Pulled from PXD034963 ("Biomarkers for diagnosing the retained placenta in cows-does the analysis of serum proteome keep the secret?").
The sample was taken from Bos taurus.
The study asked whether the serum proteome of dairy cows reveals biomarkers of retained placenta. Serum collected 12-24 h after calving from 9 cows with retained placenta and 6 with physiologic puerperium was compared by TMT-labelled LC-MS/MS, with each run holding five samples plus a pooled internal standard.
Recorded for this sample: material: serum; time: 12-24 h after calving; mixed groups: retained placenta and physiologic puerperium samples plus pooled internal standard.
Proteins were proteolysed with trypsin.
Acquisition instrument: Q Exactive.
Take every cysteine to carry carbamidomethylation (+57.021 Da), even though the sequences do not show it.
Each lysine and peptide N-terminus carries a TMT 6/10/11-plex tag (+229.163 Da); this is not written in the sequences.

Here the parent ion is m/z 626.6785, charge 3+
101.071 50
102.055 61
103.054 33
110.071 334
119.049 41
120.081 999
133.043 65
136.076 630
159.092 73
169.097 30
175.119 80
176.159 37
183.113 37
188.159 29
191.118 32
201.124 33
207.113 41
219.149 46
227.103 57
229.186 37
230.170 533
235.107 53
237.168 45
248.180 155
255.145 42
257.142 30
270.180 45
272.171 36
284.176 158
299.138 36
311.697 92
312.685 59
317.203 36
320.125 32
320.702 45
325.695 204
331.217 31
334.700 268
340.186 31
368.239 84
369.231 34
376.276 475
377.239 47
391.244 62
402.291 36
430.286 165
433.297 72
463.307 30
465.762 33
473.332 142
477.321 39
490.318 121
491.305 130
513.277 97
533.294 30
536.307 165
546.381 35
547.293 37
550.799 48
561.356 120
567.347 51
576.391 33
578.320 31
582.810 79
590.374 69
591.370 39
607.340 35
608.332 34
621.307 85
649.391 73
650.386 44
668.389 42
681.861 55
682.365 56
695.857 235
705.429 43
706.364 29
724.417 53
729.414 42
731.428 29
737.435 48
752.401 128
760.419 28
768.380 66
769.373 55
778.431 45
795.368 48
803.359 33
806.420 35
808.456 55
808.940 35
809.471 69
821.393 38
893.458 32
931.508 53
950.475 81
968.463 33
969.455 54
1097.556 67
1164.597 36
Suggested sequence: SLHTLFGDELCK
Estimated confidence: 99%
Formula: C78[13C]8H138N18[15N]2O24S
Calculated monoisotopic mass: 1877.0123 Da
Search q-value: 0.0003
Protein match: Albumin (ALB, P02769)
Protein's organism: Bos taurus
Assigned peaks: y1+ (376.276), y2+ (536.307), y3+ (649.391), y4+ (778.431), y5+ (893.458), y6+ (950.475), y7+ (1097.556), b1+ (317.203), b2+ (430.286), b3+ (567.347), b3++ (284.176), b4+ (668.389), b4++ (334.700), b5++ (391.244), b8++ (550.799), y4-H2O+ (760.419), b4-H2O+ (650.386), b4-H2O++ (325.695), a2+ (402.291), int. FGD (320.125), imm E (102.055), imm H (110.071), imm F (120.081), imm C(cam) (133.043), whole tag (230.170)